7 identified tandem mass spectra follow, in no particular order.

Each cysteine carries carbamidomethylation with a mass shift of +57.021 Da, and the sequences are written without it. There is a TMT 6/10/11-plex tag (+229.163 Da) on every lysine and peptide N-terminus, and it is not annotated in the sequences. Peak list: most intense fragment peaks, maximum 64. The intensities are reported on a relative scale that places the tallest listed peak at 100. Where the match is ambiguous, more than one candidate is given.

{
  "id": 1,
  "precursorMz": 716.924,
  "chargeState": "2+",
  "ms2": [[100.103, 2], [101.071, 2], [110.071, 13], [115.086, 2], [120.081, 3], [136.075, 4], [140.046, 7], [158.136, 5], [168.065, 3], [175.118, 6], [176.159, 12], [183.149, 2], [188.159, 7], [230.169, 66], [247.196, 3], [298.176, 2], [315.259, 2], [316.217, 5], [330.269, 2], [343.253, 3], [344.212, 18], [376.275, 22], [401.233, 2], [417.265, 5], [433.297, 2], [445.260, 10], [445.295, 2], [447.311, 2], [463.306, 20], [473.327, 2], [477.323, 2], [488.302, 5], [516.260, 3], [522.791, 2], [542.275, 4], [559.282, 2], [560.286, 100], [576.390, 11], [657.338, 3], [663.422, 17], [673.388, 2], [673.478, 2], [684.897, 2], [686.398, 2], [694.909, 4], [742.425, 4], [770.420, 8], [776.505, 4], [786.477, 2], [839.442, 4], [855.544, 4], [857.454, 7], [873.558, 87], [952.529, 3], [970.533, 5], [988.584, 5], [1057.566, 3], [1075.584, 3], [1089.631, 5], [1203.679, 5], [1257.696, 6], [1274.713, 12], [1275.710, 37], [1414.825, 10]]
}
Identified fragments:
ion	m/z
y_1 +K	376.275
y_2 +S	463.306
y_3 +L	576.390
y_4 +S	663.422
y_5 +L	776.505
y_6 +P	873.558
y_7 +D	988.584
y_8 +T	1089.631
b_1 +N	344.212
b_2 +T	445.260
b_3 +D	560.286
b_4 +P	657.338
b_5 +L	770.420
b_6 +S	857.454
b_7 +L	970.533
b_8 +S	1057.566
y_2-H2O	445.295
y_6-H2O	855.544
b_3-H2O	542.275
b_6-H2O	839.442
b_7-H2O	952.529
a_1	316.217
a_2	417.265
a_5	742.425
internal-PLS	298.176
whole tag	230.169
Best hit: NTDPLSLSK, very strong
Monoisotopic mass: 1431.8339 Da | Precursor neutral mass: 1431.833 Da

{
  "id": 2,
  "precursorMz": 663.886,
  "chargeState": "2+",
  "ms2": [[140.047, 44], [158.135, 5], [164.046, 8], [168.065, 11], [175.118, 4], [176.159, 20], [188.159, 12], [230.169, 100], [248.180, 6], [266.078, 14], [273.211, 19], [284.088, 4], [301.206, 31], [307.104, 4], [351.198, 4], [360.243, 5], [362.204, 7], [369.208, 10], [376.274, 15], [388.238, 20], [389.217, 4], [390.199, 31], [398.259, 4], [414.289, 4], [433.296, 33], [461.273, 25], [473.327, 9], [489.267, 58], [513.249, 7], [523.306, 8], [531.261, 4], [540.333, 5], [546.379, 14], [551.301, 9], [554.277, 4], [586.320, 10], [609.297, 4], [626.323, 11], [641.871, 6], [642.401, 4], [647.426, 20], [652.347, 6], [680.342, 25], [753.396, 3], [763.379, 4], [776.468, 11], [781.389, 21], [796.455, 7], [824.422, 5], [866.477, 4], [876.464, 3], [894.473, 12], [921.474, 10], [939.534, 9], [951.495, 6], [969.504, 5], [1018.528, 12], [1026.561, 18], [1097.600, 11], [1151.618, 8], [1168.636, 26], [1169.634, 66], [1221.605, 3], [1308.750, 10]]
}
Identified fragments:
ion	m/z
y_1 +K	376.274
y_2 +G	433.296
y_3 +L	546.379
y_4 +T	647.426
y_5 +E	776.468
y_6 +Y	939.534
y_7 +S	1026.561
b_1 +A	301.206
b_2 +S	388.238
b_3 +Y	551.301
b_4 +E	680.342
b_5 +T	781.389
b_6 +L	894.473
b_7 +G	951.495
b_5-H2O	763.379
b_6-H2O	876.464
a_1	273.211
a_2	360.243
a_3	523.306
a_4	652.347
a_5	753.396
a_6	866.477
whole tag	230.169
Best hit: ASYETLGK, very strong
Monoisotopic mass: 1325.7597 Da | Precursor neutral mass: 1325.757 Da

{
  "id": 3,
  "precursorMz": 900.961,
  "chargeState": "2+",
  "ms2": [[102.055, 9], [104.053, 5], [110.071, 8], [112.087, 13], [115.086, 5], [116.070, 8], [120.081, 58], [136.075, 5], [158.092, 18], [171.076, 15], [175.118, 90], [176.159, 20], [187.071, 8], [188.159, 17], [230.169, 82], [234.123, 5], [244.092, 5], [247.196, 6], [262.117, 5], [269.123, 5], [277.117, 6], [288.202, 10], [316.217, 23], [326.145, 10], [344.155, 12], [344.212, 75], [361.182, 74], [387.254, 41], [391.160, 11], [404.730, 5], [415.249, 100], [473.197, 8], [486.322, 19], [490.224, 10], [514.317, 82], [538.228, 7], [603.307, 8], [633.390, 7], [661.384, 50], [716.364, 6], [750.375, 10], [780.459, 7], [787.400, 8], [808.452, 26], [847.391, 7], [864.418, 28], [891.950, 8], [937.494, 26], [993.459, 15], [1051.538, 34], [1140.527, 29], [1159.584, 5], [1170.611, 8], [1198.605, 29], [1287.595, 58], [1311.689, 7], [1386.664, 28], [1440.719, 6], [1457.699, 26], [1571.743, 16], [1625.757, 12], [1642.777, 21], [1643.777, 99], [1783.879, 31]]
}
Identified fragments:
ion	m/z
y_1 +R	175.118
y_3 +GE	361.182
y_4 +E	490.224
y_5 +I	603.307
y_6 +F	750.375
y_7 +N	864.418
y_8 +E	993.459
y_9 +F	1140.527
y_10 +F	1287.595
y_11 +V	1386.664
y_12 +A	1457.699
b_1 +N	344.212
b_2 +A	415.249
b_3 +V	514.317
b_4 +F	661.384
b_5 +F	808.452
b_6 +E	937.494
b_7 +N	1051.538
b_8 +F	1198.605
b_9 +I	1311.689
b_10 +E	1440.719
y_1-NH3	158.092
y_3-NH3	344.155
y_4-NH3	473.197
y_7-NH3	847.391
a_1	316.217
a_2	387.254
a_3	486.322
a_4	633.390
a_5	780.459
a_8	1170.611
precursor-H2O²⁺	891.950
internal-EG	187.071
internal-NF-CO	234.123
internal-EN	244.092
internal-NF	262.117
internal-FE	277.117
internal-FEN	391.160
internal-FFEN	538.228
immonium E	102.055
immonium R-NH3	112.087
immonium F	120.081
whole tag	230.169
Best hit: NAVFFENFIEGER, very strong
Monoisotopic mass: 1799.9045 Da | Precursor neutral mass: 1799.907 Da

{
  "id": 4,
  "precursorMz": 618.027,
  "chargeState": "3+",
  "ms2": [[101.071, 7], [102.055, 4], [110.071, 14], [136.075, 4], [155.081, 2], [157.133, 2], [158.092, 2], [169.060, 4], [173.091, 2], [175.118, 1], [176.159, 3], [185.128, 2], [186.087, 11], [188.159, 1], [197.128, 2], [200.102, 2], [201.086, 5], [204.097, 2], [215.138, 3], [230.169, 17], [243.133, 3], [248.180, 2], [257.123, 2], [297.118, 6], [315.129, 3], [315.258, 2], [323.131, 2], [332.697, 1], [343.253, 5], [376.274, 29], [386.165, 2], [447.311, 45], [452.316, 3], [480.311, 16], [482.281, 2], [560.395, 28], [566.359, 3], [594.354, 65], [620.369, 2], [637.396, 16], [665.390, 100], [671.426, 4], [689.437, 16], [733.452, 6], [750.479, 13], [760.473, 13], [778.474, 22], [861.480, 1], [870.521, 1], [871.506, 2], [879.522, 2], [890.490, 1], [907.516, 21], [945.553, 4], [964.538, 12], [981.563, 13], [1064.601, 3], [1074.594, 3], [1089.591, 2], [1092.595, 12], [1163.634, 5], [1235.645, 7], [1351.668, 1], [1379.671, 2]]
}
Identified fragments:
ion	m/z
y_1 +K	376.274
y_2 +A	447.311
y_3 +L	560.395
y_4 +E	689.437
y_5 +A	760.473
y_7 +GQ	945.553
y_8 +E	1074.594
b_1 +L	343.253
b_2 +H	480.311
b_3 +N	594.354
b_4 +A	665.390
b_5 +I	778.474
b_6 +E	907.516
b_7 +G	964.538
b_8 +Q	1092.595
b_9 +A	1163.634
y_4-H2O	671.426
y_6-H2O	870.521
y_6-NH3	871.506
b_6-NH3	890.490
a_1	315.258
a_2	452.316
a_3	566.359
a_4	637.396
a_5	750.479
a_6	879.522
a_8	1064.601
internal-AI-CO	157.133
internal-NA-CO	158.092
internal-AE-CO	173.091
internal-AI	185.128
internal-NA	186.087
internal-QA	200.102
internal-AE	201.086
internal-IE-CO	215.138
internal-IE	243.133
internal-GQA	257.123
internal-EGQ-H2O	297.118
internal-EGQ	315.129
internal-EGQA	386.165
immonium Q	101.071
immonium E	102.055
immonium H	110.071
whole tag	230.169
Best hit: LHNAIEGQAELAK, very strong
Monoisotopic mass: 1851.0620 Da | Precursor neutral mass: 1851.059 Da

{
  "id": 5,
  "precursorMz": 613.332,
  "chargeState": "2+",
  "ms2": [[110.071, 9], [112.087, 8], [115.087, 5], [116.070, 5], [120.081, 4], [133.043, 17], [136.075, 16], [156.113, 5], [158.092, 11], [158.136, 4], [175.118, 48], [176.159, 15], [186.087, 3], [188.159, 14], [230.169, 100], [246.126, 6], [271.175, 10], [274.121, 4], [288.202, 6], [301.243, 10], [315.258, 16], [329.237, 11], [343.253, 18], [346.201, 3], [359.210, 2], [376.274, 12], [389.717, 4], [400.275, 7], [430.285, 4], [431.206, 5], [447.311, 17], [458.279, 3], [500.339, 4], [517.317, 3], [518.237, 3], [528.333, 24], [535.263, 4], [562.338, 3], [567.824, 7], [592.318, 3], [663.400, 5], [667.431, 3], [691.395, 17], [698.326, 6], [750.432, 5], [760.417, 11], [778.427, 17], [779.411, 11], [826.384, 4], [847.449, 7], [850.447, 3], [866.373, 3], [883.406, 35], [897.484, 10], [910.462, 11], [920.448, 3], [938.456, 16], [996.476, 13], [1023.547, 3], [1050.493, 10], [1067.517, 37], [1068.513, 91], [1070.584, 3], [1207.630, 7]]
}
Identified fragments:
ion	m/z
y_1 +R	175.118
y_2 +L	288.202
y_4 +SC	535.263
y_5 +Y	698.326
y_6 +Q	826.384
y_7 +G	883.406
b_1 +L	343.253
b_2 +G	400.275
b_3 +Q	528.333
b_4 +Y	691.395
b_5 +S	778.427
b_6 +C	938.456
y_1-NH3	158.092
y_2-NH3	271.175
y_3-NH3	431.206
y_4-NH3	518.237
y_7-NH3	866.373
b_5-H2O	760.417
b_6-H2O	920.448
a_1	315.258
a_3	500.339
a_4	663.400
a_5	750.432
a_6	910.462
immonium R-NH3	112.087
immonium C(cam)	133.043
immonium Y	136.075
whole tag	230.169
Best hit: LGQYSCLR, very strong
Monoisotopic mass: 1224.6488 Da | Precursor neutral mass: 1224.649 Da

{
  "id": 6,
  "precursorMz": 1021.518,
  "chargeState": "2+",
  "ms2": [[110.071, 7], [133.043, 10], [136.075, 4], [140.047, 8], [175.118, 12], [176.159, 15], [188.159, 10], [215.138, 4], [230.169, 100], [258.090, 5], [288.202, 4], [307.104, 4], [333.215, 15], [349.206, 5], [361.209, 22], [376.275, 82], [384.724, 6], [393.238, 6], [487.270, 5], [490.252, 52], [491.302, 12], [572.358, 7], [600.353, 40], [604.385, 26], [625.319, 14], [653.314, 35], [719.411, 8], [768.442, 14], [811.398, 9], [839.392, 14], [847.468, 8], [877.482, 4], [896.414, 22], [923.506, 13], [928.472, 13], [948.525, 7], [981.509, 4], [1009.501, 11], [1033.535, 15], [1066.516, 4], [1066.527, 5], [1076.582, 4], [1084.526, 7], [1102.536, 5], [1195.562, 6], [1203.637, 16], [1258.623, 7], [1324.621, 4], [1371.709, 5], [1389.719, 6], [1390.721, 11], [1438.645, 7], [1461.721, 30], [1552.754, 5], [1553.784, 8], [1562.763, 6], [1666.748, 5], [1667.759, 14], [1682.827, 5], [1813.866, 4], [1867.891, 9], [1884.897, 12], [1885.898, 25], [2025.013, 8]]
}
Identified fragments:
ion	m/z
y_1 +K	376.275
y_2 +D	491.302
y_3 +L	604.385
y_4 +D	719.411
y_5 +Q	847.468
y_7 +GE	1033.535
y_9 +GL	1203.637
y_10 +W	1389.719
b_1 +M	361.209
b_2 +E	490.252
b_3 +Y	653.314
b_4 +W	839.392
b_5 +G	896.414
b_6 +L	1009.501
b_7 +G	1066.527
b_8 +E	1195.562
b_10 +QD	1438.645
b_12 +LD	1666.748
y_10-H2O	1371.709
a_1	333.215
a_3	625.319
a_4	811.398
a_6	981.509
immonium Y	136.075
whole tag	230.169
Best hit: MEYWGLGEQDLDK, very strong
Monoisotopic mass: 2041.0232 Da | Precursor neutral mass: 2041.021 Da

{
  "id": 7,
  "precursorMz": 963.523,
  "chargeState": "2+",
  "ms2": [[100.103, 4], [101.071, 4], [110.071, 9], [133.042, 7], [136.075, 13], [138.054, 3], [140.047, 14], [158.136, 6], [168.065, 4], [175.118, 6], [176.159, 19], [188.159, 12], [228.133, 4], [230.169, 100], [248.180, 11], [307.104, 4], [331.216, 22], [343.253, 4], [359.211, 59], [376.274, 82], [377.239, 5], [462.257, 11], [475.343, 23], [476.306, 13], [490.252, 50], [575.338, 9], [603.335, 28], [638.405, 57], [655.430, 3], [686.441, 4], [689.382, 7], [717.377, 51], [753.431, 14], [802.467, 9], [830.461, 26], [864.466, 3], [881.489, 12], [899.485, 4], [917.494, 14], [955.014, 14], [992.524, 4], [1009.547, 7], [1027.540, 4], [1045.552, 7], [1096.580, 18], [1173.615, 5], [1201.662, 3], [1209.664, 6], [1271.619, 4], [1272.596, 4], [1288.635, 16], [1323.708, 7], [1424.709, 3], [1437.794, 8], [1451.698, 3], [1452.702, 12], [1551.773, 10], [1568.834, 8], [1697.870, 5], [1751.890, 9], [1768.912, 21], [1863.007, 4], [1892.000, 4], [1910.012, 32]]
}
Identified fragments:
ion	m/z
y_1 +K	376.274
y_2 +V	475.343
y_3 +Y	638.405
y_4 +D	753.431
y_5 +Q	881.489
y_6 +Q	1009.547
y_7 +S	1096.580
y_8 +L	1209.664
y_9 +N	1323.708
b_1 +E	359.211
b_2 +M	490.252
b_3 +L	603.335
b_4 +N	717.377
b_5 +L	830.461
b_6 +S	917.494
b_7 +Q	1045.552
b_8 +Q	1173.615
b_9 +D	1288.635
b_10 +Y	1451.698
y_5-NH3	864.466
y_6-NH3	992.524
b_6-H2O	899.485
b_7-H2O	1027.540
b_9-NH3	1271.619
a_1	331.216
a_2	462.257
a_3	575.338
a_4	689.382
a_5	802.467
precursor-NH3²⁺	955.014
internal-LN	228.133
immonium Q	101.071
immonium Y	136.075
whole tag	230.169
Best hit: EMLNLSQQDYVK, very strong
Monoisotopic mass: 1925.0334 Da | Precursor neutral mass: 1925.031 Da

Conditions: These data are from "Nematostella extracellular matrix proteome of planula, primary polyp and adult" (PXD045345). Sample origin: Nematostella vectensis. Enzyme: trypsin. Data acquired on Q Exactive.